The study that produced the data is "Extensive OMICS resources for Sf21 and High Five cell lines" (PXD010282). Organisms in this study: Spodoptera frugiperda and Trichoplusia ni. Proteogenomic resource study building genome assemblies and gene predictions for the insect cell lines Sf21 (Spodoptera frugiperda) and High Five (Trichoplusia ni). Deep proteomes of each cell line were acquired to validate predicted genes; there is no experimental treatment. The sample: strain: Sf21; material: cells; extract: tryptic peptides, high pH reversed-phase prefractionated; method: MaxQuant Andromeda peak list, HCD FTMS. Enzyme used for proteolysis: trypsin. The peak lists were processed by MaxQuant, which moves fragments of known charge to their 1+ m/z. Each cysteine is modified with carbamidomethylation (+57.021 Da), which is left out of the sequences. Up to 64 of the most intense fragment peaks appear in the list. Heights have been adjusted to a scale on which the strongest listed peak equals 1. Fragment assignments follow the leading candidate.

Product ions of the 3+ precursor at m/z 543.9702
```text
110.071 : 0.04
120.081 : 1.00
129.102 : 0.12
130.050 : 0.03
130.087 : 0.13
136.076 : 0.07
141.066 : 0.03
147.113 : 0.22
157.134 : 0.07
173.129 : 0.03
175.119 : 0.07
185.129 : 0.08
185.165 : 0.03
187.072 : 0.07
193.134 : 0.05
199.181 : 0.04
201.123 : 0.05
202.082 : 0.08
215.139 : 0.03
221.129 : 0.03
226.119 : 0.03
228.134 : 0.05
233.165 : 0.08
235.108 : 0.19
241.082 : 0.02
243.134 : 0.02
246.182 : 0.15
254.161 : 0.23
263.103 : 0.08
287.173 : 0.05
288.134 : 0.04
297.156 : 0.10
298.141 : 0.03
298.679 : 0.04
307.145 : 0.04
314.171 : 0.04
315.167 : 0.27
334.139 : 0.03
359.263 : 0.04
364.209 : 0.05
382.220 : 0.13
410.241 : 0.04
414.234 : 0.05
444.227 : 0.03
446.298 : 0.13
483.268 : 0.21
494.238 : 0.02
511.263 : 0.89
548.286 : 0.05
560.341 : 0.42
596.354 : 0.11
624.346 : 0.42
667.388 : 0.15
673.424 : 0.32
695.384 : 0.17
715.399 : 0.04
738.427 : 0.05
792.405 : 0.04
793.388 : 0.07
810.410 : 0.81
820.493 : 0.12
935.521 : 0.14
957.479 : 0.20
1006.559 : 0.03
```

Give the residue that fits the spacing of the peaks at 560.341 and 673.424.
The residue mass of leucine or isoleucine (L/I) is 113.084, which matches the gap of 113.083.

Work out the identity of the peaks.
| m/z | ion |
|---|---|
| 147.11 | y1 |
| 246.18 | y2 |
| 359.26 | y3 |
| 446.30 | y4 |
| 560.34 | y5 |
| 673.42 | y6 |
| 820.49 | y7 |
| 935.52 | y8 |
| 1006.56 | y9 |
| 254.16 | b2 |
| 382.22 | b3 |
| 511.26 | b4 |
| 624.35 | b5 |
| 695.38 | b6 |
| 810.41 | b7 |
| 957.48 | b8 |
| 129.10 | y1-H2O |
| 130.09 | y1-NH3 |
| 215.14 | y4-NH3²⁺ |
| 364.21 | b3-H2O |
| 494.24 | b4-NH3 |
| 792.41 | b7-H2O |
| 793.39 | b7-NH3 |
| 483.27 | a4 |
| 596.35 | a5 |
| 667.39 | a6 |
| 157.13 | int. LA-CO |
| 173.13 | int. SL-CO |
| 185.13 | int. LA |
| 187.07 | int. AD |
| 201.12 | int. SL |
| 202.08 | int. NS |
| 226.12 | int. PQ |
| 228.13 | int. LN |
| 235.11 | int. DF-CO |
| 243.13 | int. EL |
| 263.10 | int. DF |
| 297.16 | int. LNS-H2O |
| 314.17 | int. ELA |
| 315.17 | int. LNS |
| 334.14 | int. ADF |
| 414.23 | int. NSLV |
| 120.08 | F immonium |

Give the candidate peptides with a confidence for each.
RPQELADFLNSLVK
ID confidence: 99%

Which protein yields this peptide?
(E3-independent) E2 ubiquitin-conjugating enzyme isoform X1 (LOC118264048, A0A9R0EGC7, Spodoptera frugiperda), residues 984 to 997; number of other genes with the same peptide: 1.

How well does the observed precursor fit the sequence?
By calculation the m/z is 543.9701, which means an error of +0.1 ppm.

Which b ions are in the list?
b2, b3, b4, b5, b6, b7 and b8.

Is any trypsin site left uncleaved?
It has none.